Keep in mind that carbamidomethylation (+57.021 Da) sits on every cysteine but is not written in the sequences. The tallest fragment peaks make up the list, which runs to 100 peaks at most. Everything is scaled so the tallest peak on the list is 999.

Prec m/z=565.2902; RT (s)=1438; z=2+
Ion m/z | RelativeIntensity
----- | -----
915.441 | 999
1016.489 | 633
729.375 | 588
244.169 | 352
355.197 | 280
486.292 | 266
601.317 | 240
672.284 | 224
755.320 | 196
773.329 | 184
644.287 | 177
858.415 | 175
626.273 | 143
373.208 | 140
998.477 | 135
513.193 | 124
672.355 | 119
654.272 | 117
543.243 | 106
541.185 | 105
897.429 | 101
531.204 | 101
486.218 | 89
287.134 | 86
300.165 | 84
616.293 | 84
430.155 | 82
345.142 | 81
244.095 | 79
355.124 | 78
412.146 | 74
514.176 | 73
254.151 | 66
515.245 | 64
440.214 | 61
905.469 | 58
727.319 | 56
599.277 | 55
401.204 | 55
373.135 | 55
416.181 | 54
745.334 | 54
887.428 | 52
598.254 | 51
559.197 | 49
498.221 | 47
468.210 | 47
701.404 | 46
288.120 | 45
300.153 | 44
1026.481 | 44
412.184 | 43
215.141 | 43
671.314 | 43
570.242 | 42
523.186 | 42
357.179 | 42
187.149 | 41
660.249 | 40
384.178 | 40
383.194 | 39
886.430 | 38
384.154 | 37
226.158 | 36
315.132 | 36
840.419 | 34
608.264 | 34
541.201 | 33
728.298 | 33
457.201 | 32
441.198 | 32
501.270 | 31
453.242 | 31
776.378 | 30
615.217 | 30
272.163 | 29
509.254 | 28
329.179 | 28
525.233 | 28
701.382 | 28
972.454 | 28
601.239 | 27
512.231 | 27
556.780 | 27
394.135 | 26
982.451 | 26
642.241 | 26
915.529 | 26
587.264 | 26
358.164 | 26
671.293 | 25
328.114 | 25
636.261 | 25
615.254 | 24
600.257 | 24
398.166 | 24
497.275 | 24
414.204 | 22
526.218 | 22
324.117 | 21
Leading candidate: ITGEGADLEPK
Reliability: very high, 99%
Next best: nothing close
Modifications: none; Formula: C48H80N12O19; Calculated monoisotopic mass: 1128.5663 Da; Precursor mass error: -0.4 ppm; Matched intensity: 58%; Cleavages seen: 9 of 10; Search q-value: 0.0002
Assignments: 215.141 b2; 244.169 y2; 254.151 b3-18; 272.163 b3; 288.120 TGE internal; 300.153 ADL internal; 315.132 GEGA internal; 345.142 TGEG internal; 355.197 y3-18; 357.179 GADL internal; 373.135 EGAD internal; 373.208 y3; 383.194 b4-18; 401.204 b4; 440.214 b5-18; 486.292 y4; 556.780 p-17(2+); 601.317 y5; 616.293 a7; 626.273 b7-18; 644.287 b7; 672.355 y6; 729.375 y7; 840.419 y8-18; 858.415 y8; 886.430 b9; 897.429 y9-18; 915.441 y9; 998.477 y10-18; 1016.489 y10

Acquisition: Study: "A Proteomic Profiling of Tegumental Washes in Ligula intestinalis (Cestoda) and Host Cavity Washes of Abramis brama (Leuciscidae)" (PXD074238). Recorded for this sample: extract: PBS wash with protease inhibitors. Proteolytic enzyme: trypsin. Spectra from timsTOF Pro.